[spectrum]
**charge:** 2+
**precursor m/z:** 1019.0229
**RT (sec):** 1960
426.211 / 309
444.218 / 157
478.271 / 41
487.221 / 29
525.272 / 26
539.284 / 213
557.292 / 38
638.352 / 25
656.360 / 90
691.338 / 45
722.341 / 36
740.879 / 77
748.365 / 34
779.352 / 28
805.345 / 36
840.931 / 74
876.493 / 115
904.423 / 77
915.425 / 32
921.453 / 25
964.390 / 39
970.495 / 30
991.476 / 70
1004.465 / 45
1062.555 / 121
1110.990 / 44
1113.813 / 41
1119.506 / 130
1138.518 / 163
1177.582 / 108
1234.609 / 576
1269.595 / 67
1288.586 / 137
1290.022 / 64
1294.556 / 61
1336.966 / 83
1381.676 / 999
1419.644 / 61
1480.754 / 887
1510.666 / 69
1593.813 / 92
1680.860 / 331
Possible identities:
* DQISIVFGDADGNKVYAPK - 99%
Modifications: none | Elemental formula: C91H141N23O30 | Calculated monoisotopic mass: 2036.0215 Da | Cleavages seen: 9 of 18 | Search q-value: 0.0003 | Stretches of unproven order: D1-I3, A10-D11, G12-V15, Y16-K19
Assigned peaks: y4 at 478.271; b5-H2O at 539.284; b5 at 557.292; b6-H2O at 638.352; b6 at 656.360; y13²⁺ at 691.338; b14-NH3²⁺ at 722.341; y14²⁺ at 740.879; y16²⁺ at 840.931; y8 at 876.493; y10 at 1062.555; y11 at 1177.582; y12 at 1234.609; y13 at 1381.676; y14 at 1480.754; y15 at 1593.813; y16 at 1680.860

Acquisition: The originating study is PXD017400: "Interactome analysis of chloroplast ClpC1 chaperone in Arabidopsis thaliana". Species sampled: Arabidopsis thaliana. Sample details: material: rosette leaf, StrepTactin affinity eluate. Digestion: trypsin. Measurements were performed with Q Exactive as the instrument.